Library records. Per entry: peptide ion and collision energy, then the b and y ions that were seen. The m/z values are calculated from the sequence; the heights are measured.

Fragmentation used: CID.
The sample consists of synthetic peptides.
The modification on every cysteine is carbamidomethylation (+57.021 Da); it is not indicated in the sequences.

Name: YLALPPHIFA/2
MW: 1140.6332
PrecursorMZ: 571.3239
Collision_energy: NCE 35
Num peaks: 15
237.123 4 y2
277.155 25 b2
292.663 1 y5²⁺
348.192 37 b3
433.250 26 y8²⁺
461.276 42 b4
487.266 2 y4
489.792 6 y9²⁺
526.800 51 b9²⁺
558.329 1 b5
584.319 3 y5
681.372 100 y6
794.456 22 y7
865.493 55 y8
905.524 4 b8

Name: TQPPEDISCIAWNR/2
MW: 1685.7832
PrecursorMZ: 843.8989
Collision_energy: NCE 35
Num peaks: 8
475.241 1 y3
546.278 2 y4
729.346 100 y12²⁺
781.373 1 b7
906.425 2 y7
1019.509 2 y8
1360.631 2 y11
1457.684 7 y12

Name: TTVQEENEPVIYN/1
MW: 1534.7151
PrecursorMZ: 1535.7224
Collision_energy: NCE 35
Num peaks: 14
605.329 24 y5
688.315 2 b6
734.372 4 y6
802.358 3 b7
848.415 5 y7
931.400 46 b8
977.457 3 y8
1028.453 1 b9
1106.500 3 y9
1127.521 30 b10
1234.559 6 y10
1240.606 81 b11
1333.627 3 y11
1403.669 100 b12

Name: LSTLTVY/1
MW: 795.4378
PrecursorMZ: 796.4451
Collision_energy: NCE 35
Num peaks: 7
302.171 1 b3
382.197 3 y3
415.255 7 b4
516.303 11 b5
596.329 7 y5
615.371 100 b6
683.361 4 y6

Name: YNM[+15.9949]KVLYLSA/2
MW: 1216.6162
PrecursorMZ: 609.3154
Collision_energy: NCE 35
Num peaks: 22
177.087 7 y2
278.114 9 b2
290.171 14 y3
383.202 2 b6²⁺
397.245 1 y7²⁺
425.149 8 b3
453.234 29 y4
464.733 15 b7²⁺
470.762 5 y8²⁺
521.276 50 b8²⁺
527.784 15 y9²⁺
553.244 12 b4
564.792 100 b9²⁺
566.318 24 y5
652.312 20 b5
665.387 8 y6
765.396 71 b6
793.482 13 y7
928.460 61 b7
940.517 18 y8
1041.544 75 b8
1054.560 2 y9